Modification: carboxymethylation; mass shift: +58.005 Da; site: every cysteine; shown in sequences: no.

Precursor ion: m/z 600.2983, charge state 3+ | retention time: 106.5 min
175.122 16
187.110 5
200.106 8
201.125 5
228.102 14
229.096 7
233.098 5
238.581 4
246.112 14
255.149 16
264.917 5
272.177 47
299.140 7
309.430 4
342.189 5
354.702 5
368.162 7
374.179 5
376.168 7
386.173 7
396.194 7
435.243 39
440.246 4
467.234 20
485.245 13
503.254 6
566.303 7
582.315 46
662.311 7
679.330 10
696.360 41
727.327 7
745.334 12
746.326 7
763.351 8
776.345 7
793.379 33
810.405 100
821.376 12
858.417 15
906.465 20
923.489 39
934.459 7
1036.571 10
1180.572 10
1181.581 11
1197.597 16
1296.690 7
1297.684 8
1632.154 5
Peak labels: 175.122 is y(1) +R | 272.177 is y(2) +P | 435.243 is y(3) +Y | 582.315 is y(4) +F | 696.360 is y(5) +N | 810.405 is y(6) +N | 923.489 is y(7) +L | 1036.571 is y(8) +L | 1197.597 is y(9) +C | 246.112 is b(3) +SGT | 503.254 is b(6) +ASV | 763.351 is b(8) +VC | 255.149 is y(2)-NH3 | 679.330 is y(5)-NH3 | 793.379 is y(6)-NH3 | 906.465 is y(7)-NH3 | 1180.572 is y(9)-NH3 | 228.102 is b(3)-H2O | 299.140 is b(4)-H2O | 386.173 is b(5)-H2O | 485.245 is b(6)-H2O | 745.334 is b(8)-H2O | 858.417 is b(9)-H2O | 187.110 is SV internal | 229.096 is NN internal | 374.179 is VCL internal | 376.168 is NNF internal | 1181.581 is y(9)-NH3 13C
Best hit: SGTASVVCLLNNFYPR
Probability: 0.99
Elemental formula: C79H123N21O25S | Precursor mass error: +0.6 ppm | Intensity explained: 79% | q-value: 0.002 | Precursor neutral mass: 1797.873 Da

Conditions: Digestion was done with trypsin. Spectra were acquired on Orbitrap Fusion.